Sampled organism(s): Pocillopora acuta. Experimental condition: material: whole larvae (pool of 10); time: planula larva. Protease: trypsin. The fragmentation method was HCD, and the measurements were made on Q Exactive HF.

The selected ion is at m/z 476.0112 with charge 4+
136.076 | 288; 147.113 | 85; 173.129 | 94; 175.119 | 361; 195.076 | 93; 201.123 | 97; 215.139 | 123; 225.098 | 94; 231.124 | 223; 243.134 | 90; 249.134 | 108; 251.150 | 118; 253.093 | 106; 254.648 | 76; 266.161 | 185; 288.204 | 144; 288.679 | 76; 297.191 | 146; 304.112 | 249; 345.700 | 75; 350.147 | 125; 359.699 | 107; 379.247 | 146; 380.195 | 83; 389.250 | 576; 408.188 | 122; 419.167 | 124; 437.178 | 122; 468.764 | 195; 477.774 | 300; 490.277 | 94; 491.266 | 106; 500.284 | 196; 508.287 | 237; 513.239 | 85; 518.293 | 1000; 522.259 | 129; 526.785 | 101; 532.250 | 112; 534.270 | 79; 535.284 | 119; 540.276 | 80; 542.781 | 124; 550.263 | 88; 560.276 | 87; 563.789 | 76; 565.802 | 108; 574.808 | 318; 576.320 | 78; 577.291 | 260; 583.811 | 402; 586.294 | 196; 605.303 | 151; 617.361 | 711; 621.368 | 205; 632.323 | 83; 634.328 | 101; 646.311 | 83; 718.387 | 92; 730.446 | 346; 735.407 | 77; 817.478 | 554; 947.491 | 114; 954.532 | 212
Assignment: KHLELNPDHSIVETLR
Conf.: high, 99%
PTMs: none
Formula: C83H137N25O26
Precursor error: -0.5 ppm
Intensity explained: 78%
Cleavages seen: 14 of 15
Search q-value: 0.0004
Stretches of unproven order: K1-H2
Fragment matches: 518.293 -> y4; 617.361 -> y5; 389.250 -> y3; 817.478 -> y7; 583.811 -> y10²⁺; 175.119 -> y1; 730.446 -> y6; 574.808 -> y10-H2O²⁺; 477.774 -> y8²⁺; 577.291 -> b10-H2O²⁺; 508.287 -> b4; 954.532 -> y8; 621.368 -> b5; 586.294 -> b10²⁺; 500.284 -> y4-H2O; 468.764 -> y8-H2O²⁺; 266.161 -> b2; 379.247 -> b3; 288.204 -> y2; 350.147 -> internal PDH; 542.781 -> b9²⁺; 215.139 -> internal TL; 437.178 -> internal PDHS; 535.284 -> y9²⁺; 251.150 -> internal HL; 947.491 -> b8; 249.134 -> b2-NH3; 359.699 -> b6-NH3²⁺; 253.093 -> internal DH; 491.266 -> b4-NH3; 634.328 -> b11-NH3²⁺; 201.123 -> internal SI; 490.277 -> b4-H2O; 173.129 -> internal SI-CO; 225.098 -> internal HS; 718.387 -> b6-NH3; 243.134 -> internal LE; 550.263 -> internal PDHSI; 632.323 -> y11-NH3²⁺; 380.195 -> internal HLE; 534.270 -> b9-NH3²⁺; 735.407 -> b6; 254.648 -> b4²⁺